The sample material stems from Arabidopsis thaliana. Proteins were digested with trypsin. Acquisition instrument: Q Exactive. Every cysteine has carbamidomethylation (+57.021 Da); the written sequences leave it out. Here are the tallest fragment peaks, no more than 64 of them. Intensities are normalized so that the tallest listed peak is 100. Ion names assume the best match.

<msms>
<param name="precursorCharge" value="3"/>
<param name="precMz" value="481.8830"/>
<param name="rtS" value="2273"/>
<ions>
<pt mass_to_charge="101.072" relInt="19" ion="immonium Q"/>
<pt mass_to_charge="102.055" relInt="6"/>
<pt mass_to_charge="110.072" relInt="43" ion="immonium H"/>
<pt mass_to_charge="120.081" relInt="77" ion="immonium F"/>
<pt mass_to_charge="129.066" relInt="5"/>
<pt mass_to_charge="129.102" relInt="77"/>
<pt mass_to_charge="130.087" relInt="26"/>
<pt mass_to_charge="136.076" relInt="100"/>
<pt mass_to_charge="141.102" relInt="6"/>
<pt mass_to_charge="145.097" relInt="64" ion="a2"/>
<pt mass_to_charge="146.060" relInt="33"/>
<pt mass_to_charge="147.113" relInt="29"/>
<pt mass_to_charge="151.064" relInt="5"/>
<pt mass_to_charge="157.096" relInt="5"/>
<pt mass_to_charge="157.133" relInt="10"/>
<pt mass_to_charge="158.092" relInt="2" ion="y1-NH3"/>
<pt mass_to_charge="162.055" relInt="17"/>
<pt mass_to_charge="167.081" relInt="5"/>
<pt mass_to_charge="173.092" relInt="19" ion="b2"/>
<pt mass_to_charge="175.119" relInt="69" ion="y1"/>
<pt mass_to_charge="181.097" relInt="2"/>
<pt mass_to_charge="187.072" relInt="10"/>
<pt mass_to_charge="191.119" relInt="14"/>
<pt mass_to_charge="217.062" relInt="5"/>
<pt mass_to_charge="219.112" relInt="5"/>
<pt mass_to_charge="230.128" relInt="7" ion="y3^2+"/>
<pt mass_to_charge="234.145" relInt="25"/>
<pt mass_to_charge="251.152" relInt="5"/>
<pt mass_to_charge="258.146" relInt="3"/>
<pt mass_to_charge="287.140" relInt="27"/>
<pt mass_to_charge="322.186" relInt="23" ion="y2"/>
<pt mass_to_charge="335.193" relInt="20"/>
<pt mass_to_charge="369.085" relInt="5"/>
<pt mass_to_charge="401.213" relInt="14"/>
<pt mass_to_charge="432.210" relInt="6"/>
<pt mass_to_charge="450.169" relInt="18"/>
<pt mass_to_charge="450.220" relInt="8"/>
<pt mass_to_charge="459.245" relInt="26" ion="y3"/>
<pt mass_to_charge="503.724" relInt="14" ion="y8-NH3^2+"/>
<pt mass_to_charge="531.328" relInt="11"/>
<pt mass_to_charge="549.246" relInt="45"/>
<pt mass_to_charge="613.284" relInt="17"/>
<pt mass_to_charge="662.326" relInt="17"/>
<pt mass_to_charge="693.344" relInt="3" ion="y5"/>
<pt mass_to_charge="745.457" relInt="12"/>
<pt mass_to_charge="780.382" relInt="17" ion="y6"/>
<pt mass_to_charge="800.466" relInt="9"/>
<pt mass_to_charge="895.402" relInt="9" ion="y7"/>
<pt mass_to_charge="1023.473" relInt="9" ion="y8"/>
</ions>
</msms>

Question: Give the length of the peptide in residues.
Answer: Peptide length = 12 residues.

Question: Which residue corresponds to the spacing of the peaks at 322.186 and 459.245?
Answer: Taking the difference yields 137.059, in agreement with histidine (H), residue mass 137.059.

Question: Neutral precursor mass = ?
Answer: 1442.627 Da. Working: subtract the proton mass 1.00728 from the m/z, then multiply by 3.

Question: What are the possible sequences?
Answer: TATM[Oxidation]QDSSFHFR
Estimated confidence: high
Competing matches: none in contention

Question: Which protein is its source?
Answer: Vesicle-associated membrane protein 714 (VAMP714, Q9FMR5), residues 163 to 174; the same sequence is also encoded elsewhere (other genes: 1).

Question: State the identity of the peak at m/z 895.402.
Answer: Ion: y7. m/z: 895.402. Corresponds to the last 7 residues (DSSFHFR), charge 1+.

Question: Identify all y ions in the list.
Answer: y1, y2, y3, y5, y6, y7 and y8.

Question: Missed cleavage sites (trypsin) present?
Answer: No missed sites.